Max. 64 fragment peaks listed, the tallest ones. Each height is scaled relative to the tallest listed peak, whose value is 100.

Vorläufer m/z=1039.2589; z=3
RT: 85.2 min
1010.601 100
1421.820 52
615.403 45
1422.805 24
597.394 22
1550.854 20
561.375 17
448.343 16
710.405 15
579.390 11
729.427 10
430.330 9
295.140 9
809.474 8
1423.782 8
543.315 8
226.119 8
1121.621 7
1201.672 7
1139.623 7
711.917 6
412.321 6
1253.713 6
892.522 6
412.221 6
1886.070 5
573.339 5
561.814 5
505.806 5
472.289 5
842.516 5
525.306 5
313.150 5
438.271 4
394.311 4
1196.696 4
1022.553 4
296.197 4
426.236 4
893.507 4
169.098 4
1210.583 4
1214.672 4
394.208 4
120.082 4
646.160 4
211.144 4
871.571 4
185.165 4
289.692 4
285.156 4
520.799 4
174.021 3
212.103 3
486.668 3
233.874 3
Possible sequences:
* VLGSSVPLEASVLVTIEPAGSVPALGVTPTVR (confidence 0.90)
Monoisotopic mass: 3114.7540 Da
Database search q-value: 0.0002
Protein: Basement membrane-specific heparan sulfate proteoglycan core protein (HSPG2, P98160)
Residues: 2409-2440
Species: Homo sapiens
Peak labels:
1010.601 100 (y10)
1421.820 52 (y15)
615.403 45 (?)
1422.805 24 (?)
597.394 22 (?)
1550.854 20 (y16)
561.375 17 (?)
448.343 16 (?)
710.405 15 (?)
579.390 11 (?)
729.427 10 (y7)
430.330 9 (?)
295.140 9 (?)
809.474 8 (?)
1423.782 8 (y29^2)
543.315 8 (b6)
226.119 8 (int. PAG)
1121.621 7 (b12-H2O)
1201.672 7 (?)
1139.623 7 (b12)
711.917 6 (?)
412.321 6 (?)
1253.713 6 (y13)
892.522 6 (?)
412.221 6 (int. PAGSV)
1886.070 5 (?)
573.339 5 (y5)
561.814 5 (?)
505.806 5 (y10^2)
472.289 5 (y4)
842.516 5 (y8)
525.306 5 (b6-H2O)
313.150 5 (int. PAGS)
438.271 4 (int. PALGV)
394.311 4 (?)
1196.696 4 (y12)
1022.553 4 (b11-H2O)
296.197 4 (?)
426.236 4 (b5-H2O)
893.507 4 (?)
169.098 4 (int. PA)
1210.583 4 (?)
1214.672 4 (?)
394.208 4 (?)
120.082 4 (?)
646.160 4 (?)
211.144 4 (int. PL)
871.571 4 (?)
185.165 4 (a2)
289.692 4 (?)
285.156 4 (?)
520.799 4 (?)
174.021 3 (?)
212.103 3 (?)
486.668 3 (?)
233.874 3 (?)

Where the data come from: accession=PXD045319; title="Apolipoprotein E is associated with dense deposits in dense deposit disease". Organism: Homo sapiens. Digested with trypsin.